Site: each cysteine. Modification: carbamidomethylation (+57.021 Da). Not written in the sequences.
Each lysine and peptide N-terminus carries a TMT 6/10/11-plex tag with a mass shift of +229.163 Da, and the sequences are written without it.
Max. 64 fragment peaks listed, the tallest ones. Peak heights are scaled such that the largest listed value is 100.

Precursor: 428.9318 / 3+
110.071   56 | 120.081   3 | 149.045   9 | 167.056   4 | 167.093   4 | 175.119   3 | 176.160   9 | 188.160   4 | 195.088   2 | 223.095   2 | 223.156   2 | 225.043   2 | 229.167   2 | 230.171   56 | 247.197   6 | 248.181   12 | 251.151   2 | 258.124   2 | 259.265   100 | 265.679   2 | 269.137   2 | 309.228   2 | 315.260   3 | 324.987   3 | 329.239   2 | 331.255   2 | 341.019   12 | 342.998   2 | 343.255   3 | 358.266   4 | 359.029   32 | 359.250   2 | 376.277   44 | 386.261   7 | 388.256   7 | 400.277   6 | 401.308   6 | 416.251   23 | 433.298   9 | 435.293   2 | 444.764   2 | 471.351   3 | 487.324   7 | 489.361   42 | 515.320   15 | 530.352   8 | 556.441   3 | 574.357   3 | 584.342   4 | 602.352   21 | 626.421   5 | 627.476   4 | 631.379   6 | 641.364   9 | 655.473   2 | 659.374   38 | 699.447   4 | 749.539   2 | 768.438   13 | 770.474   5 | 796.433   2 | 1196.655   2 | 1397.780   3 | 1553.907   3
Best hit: WVSGHLK (confidence 99%)
Mods: only the fixed ones
Elemental formula: C55[13C]8H99N13[15N]2O13
Monoisotopic mass: 1283.7756 Da
Mass error: -1.6 ppm
Bond coverage: 6 of 6
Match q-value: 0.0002
From protein: Putative phosphatase YhcW (yhcW, P54607)
Residues: 114-120
Peak annotations:
110.071   56 = H immonium | 120.081   3 = ? | 149.045   9 = ? | 167.056   4 = ? | 167.093   4 = internal GH-CO | 175.119   3 = ? | 176.160   9 = ? | 188.160   4 = ? | 195.088   2 = internal GH | 223.095   2 = ? | 223.156   2 = internal HL-CO | 225.043   2 = ? | 229.167   2 = ? | 230.171   56 = intact tag | 247.197   6 = ? | 248.181   12 = ? | 251.151   2 = internal HL | 258.124   2 = ? | 259.265   100 = ? | 265.679   2 = ? | 269.137   2 = ? | 309.228   2 = ? | 315.260   3 = ? | 324.987   3 = ? | 329.239   2 = ? | 331.255   2 = ? | 341.019   12 = ? | 342.998   2 = ? | 343.255   3 = ? | 358.266   4 = y1-H2O | 359.029   32 = ? | 359.250   2 = y1-NH3 | 376.277   44 = y1 | 386.261   7 = ? | 388.256   7 = a1 | 400.277   6 = ? | 401.308   6 = ? | 416.251   23 = b1 | 433.298   9 = ? | 435.293   2 = ? | 444.764   2 = ? | 471.351   3 = y2-H2O | 487.324   7 = a2 | 489.361   42 = y2 | 515.320   15 = b2 | 530.352   8 = ? | 556.441   3 = ? | 574.357   3 = a3 | 584.342   4 = b3-H2O | 602.352   21 = b3 | 626.421   5 = y3 | 627.476   4 = ? | 631.379   6 = a4 | 641.364   9 = b4-H2O | 655.473   2 = ? | 659.374   38 = b4 | 699.447   4 = ? | 749.539   2 = ? | 768.438   13 = a5 | 770.474   5 = y5 | 796.433   2 = b5 | 1196.655   2 = ? | 1397.780   3 = ? | 1553.907   3 = ?

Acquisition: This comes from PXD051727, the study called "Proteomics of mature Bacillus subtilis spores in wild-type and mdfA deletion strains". The sample originates from Bacillus subtilis PY79. Sample conditions: strain: PY79; material: mature spores; extract: high pH reversed-phase peptide fraction; fraction: 7. enzyme=trypsin. These spectra were measured on Orbitrap Fusion.